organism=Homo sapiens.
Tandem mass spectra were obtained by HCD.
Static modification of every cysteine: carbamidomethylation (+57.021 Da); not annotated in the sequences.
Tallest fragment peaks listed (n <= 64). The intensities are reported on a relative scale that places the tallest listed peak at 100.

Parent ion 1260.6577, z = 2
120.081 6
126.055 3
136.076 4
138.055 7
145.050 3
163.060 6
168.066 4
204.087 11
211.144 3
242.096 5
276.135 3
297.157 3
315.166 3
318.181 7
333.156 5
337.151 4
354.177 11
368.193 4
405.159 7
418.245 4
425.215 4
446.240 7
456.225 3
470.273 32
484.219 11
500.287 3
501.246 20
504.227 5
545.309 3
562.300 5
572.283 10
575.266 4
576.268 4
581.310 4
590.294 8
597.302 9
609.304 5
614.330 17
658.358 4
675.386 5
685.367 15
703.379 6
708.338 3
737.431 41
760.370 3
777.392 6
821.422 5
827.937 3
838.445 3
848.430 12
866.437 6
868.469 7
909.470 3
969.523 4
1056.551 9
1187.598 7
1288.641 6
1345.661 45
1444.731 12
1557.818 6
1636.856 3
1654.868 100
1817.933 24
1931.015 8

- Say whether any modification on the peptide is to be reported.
  No modification to report.

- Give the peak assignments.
  470.27 = y4; 737.43 = y7; 868.47 = y8; 969.52 = y9; 1056.55 = y10; 1187.60 = y11; 1288.64 = y12; 1345.66 = y13; 1444.73 = y14; 1557.82 = y15; 1654.87 = y16; 827.94 = y16^2+; 1817.93 = y17; 909.47 = y17^2+; 1931.02 = y18; 315.17 = b4; 590.29 = b7; 703.38 = b8; 866.44 = b9; 1636.86 = y16-18; 297.16 = b4-18; 368.19 = b5-18; 425.22 = b6-18; 572.28 = b7-18; 685.37 = b8-18; 848.43 = b9-18; 562.30 = a7; 675.39 = a8; 838.45 = a9; 211.14 = internal PL; 276.14 = internal AGF; 318.18 = internal GFL; 333.16 = internal GAGF; 120.08 = F immonium; 136.08 = Y immonium

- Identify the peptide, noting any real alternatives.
  ASVGAGFLYPLVGTMSTMPGLPTRP
Reliability: 99%

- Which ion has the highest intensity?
  The peak at m/z 1654.868 comes from y16, that is, the last 16 residues (PLVGTMSTMPGLPTRP), charge 1+.

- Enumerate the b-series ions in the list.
  b4, b7, b8 and b9.

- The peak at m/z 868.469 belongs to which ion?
  The signal at m/z 868.469 is annotated y8: the last 8 residues (MPGLPTRP), charge 1+.